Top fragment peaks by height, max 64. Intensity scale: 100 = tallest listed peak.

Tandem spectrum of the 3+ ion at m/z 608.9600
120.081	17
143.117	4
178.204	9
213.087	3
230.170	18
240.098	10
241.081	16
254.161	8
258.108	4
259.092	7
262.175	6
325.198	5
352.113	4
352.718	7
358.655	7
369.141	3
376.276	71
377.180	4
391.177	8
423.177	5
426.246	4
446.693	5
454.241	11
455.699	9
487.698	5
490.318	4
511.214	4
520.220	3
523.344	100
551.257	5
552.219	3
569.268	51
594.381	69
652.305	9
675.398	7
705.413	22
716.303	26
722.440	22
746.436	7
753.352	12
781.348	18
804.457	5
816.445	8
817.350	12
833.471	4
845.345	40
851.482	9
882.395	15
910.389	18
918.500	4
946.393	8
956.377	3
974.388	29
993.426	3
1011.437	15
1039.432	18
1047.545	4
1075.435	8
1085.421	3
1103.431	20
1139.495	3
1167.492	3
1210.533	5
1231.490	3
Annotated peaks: 120.081: immonium F | 230.170: tag ion | 240.098: internal EQ-H2O | 241.081: internal EE-H2O | 254.161: b2 | 258.108: internal EQ | 259.092: internal EE | 262.175: y2++ | 325.198: b3 | 358.655: b6++ | 376.276: y1 | 423.177: b7++ | 426.246: y5++ | 454.241: b4 | 487.698: b8++ | 523.344: y2 | 551.257: b5-H2O | 552.219: b9++ | 569.268: b5 | 594.381: y3 | 652.305: b6-CH4SO | 705.413: y4-NH3 | 716.303: b6 | 722.440: y4 | 781.348: b7-CH4SO | 817.350: a7 | 833.471: y5-H2O | 845.345: b7 | 851.482: y5 | 910.389: b8-CH4SO | 946.393: a8 | 956.377: b8-H2O | 974.388: b8 | 1039.432: b9-CH4SO | 1075.435: a9 | 1085.421: b9-H2O | 1103.431: b9 | 1167.492: b10-CH4SO | 1231.490: b10
Top hit: RPAEDM[Oxidation]EEEQAFK[TMT6plex] (high)
Chemical formula: C74[13C]4H122N19[15N]O28S
Monoisotopic mass: 1823.8563 Da
Mass error: +1.0 ppm
Share of listed intensity explained: 82%
Backbone bonds with an ion: 11 of 12
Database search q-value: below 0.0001
Organism: Mus musculus
Observed mass: 1823.858 Da

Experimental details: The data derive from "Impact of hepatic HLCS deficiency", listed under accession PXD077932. The sample comes from Mus musculus. Recorded for this sample: run type: fraction series; material: liver; genotype: Hlcs floxed; time: 24 h fasted; tmt mix: eGFP-injected control and iCre-injected Hlcs liver knockout; fraction: 17. Proteolytic enzyme: trypsin. Peptides were fragmented with HCD and the spectra were recorded on Orbitrap Fusion Lumos.